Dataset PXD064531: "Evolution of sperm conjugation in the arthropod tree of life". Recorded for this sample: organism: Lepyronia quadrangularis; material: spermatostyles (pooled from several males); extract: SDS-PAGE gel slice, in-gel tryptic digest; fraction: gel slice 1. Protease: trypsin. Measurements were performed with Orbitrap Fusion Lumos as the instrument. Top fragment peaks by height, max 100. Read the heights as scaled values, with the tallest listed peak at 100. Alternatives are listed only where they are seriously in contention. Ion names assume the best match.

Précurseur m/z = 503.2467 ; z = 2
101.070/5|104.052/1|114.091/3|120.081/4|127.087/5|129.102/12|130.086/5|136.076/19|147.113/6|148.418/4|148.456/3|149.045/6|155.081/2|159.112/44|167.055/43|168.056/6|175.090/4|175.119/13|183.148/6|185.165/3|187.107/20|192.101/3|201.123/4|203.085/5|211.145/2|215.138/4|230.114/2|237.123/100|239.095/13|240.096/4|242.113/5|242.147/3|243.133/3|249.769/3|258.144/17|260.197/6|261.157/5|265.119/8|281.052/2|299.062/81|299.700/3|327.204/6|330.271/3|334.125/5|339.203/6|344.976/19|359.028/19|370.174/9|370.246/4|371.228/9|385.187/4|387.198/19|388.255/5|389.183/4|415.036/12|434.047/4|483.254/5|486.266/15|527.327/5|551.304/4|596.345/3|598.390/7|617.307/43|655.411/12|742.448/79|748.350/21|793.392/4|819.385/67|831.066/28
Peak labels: [(175.119, "y1 +R"), (387.198, "y3 +PD"), (486.266, "y4 +V"), (617.307, "y5 +M"), (748.350, "y6 +M"), (819.385, "y7 +A"), (187.107, "b2 +SV"), (258.144, "b3 +A"), (389.183, "b4 +M"), (370.174, "y3-NH3"), (159.112, "a2"), (334.125, "AMM internal"), (104.052, "imm(M)")]
Proposed peptide: SVAMMVPDR
Posterior probability: 99%
Other contenders: none found
PTMs: none; Formula: C41H72N12O13S2; Theoretical neutral mass: 1004.4783 Da; Error: +0.5 ppm; Backbone bonds with an ion: 6 of 8; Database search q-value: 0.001